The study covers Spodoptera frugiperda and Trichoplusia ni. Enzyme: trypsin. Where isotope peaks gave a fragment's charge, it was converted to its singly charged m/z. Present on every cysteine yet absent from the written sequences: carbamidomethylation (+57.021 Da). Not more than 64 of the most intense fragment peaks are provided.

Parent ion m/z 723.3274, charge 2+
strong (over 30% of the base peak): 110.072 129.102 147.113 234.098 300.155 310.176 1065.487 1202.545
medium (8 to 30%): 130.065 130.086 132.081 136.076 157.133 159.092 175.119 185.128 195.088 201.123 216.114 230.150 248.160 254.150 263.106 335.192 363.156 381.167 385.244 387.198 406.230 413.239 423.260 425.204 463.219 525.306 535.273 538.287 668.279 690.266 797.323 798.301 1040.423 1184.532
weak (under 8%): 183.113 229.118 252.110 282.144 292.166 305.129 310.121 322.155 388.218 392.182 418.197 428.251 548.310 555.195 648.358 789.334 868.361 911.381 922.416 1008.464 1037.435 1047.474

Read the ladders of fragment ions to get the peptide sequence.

A neutral mass of 1444.640 Da follows from the precursor at m/z 723.3274 with charge 2+.

y ladder (C-terminus first), start = water + proton (19.018):
y1 147.113: +128.095 = K
y2 248.160: +101.047 = T
y3 335.192: +87.032 = S
y4 406.230: +71.038 = A
y5 535.273: +129.043 = E
y6 648.358: +113.085 = L/I
y? 1008.464: +360.106 = a gap, not read here
y? 1065.487: +57.023 = G
y? 1202.545: +137.058 = H
Intact peptide (MH+) less the final y ion: 243.10 = a mass that would fit D + K, or D + Q, or E + N, or G + W

b series, N-terminal residue first, counted from a proton (1.007):
b? 381.167: +380.160 = a gap, not read here
b? 798.301: +417.134 = a gap, not read here
b? 911.381: +113.080 = L/I
b? 1040.423: +129.042 = E

Together the steps give [243.10 Da]HG[360.106 Da]LEASTK, with each open stretch written as its mass. Each L may be isoleucine.

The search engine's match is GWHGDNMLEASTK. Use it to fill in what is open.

GW weighs 243.101, for the gap of 243.10.
DNM weighs 360.110, for the gap of 360.106.
Total: 1444.641 Da calculated, 1444.640 Da from the precursor.

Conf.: very high
Peaks accounted for: imm H (110.072) | y11 (1202.545) | y1 (147.113) | y1-H2O (129.102) | y10 (1065.487) | y4 (406.230) | y2 (248.160) | y1-NH3 (130.086) | y3 (335.192) | b3 (381.167) | b3-H2O (363.156) | int. HG (195.088) | b7 (798.301) | imm W (159.092) | y5 (535.273) | y11-H2O (1184.532) | a2 (216.114) | y2-H2O (230.150) | b9 (1040.423) | y9 (1008.464) | y6 (648.358) | y4-H2O (388.218) | y10-H2O (1047.474) | b8 (911.381)